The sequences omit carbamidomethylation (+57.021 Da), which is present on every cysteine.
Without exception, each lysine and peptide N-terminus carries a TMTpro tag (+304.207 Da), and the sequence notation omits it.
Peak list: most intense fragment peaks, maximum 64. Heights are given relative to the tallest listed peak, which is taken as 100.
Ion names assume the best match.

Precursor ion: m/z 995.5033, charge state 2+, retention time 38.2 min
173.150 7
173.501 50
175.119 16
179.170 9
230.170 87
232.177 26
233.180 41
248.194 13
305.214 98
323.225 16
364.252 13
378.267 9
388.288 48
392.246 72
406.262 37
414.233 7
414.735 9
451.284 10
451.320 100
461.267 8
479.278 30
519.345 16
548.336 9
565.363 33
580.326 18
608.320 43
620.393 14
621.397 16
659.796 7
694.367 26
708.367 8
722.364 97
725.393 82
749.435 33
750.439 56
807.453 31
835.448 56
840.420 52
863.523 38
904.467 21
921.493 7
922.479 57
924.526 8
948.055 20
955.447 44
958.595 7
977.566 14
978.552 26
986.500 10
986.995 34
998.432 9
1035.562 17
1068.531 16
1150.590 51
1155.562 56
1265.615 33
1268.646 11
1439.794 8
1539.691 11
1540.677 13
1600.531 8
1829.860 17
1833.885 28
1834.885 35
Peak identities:
y1	451.320
y2	565.363
y3	725.393
y4	840.420
y5	955.447
y6	1068.531
y7	1155.562
y8	1268.646
b1	392.246
b2	479.278
b3	608.320
b4	722.364
b5	835.448
b6	922.479
b7	1035.562
b8	1150.590
b9	1265.615
b11	1539.691
y2-17	548.336
y3-17	708.367
b2-18	461.267
b6-18	904.467
a1	364.252
a2	451.284
a3	580.326
a4	694.367
a5	807.453
parent-18(2+)	986.500
parent-17(2+)	986.995
whole tag	305.214
Best match: SSENLSLDDCNK (confident, 99%)
Molecular formula: C69[13C]14H138N18[15N]4O31S | Precursor error: -2.5 ppm | Intensity explained: 60% | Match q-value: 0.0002 | Source protein: MAP7 domain-containing protein 2 (Map7d2, D4A4L4) | Species: Rattus norvegicus | Precursor neutral mass: 1988.992 Da | Order not shown by the fragments: none

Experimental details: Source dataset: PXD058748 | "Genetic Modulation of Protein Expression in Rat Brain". Sample from Rattus norvegicus. Conditions of this sample: material: whole brain. Proteolytic enzyme: trypsin. Acquisition details: instrument Orbitrap Fusion, fragmentation HCD.